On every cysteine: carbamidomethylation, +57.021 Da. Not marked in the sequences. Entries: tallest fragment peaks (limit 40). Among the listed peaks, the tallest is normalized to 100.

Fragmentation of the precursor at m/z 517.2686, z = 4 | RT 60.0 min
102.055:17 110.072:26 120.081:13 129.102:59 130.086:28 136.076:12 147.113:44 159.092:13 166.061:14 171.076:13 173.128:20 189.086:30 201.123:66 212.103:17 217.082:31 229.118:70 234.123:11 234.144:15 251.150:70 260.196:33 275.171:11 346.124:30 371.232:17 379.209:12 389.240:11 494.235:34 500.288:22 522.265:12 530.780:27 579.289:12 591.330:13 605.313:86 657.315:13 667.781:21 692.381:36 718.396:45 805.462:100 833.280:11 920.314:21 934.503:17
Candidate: LHQDLKNPNNSSLSEEIK (almost certain)
Elemental formula: C87H144N26O32; From protein: Ferry endosomal RAB5 effector complex subunit 3 (FERRY3, Q9NQ89); Location: 230-247; Organism: Homo sapiens; Order not shown by the fragments: L1-H2, L5-N9, N10-S12, S14-E15
What each peak is: 102.055 = imm. E, 110.072 = imm. H, 129.102 = y1-H2O, 130.086 = y1-NH3, 147.113 = y1, 173.128 = int(SL-CO), 189.086 = int(SE-CO), 201.123 = int(SL), 212.103 = int(NP), 217.082 = int(SE), 229.118 = int(DL), 251.150 = b2, 260.196 = y2, 346.124 = int(SEE), 371.232 = y3-H2O, 379.209 = b3, 389.240 = y3, 494.235 = b4, 522.265 = b9-NH3^2+, 530.780 = b9^2+, 579.289 = b10-NH3^2+, 605.313 = y5, 657.315 = y12-H2O^2+, 718.396 = y6

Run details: The sample under study is from Homo sapiens. The sample: material: brain; extract: sarkosyl-insoluble fraction; clinical group: Parkinson's disease; method: label-free LC-MS/MS, Q Exactive Plus. Protease used: trypsin. Precursor fragmentation: HCD.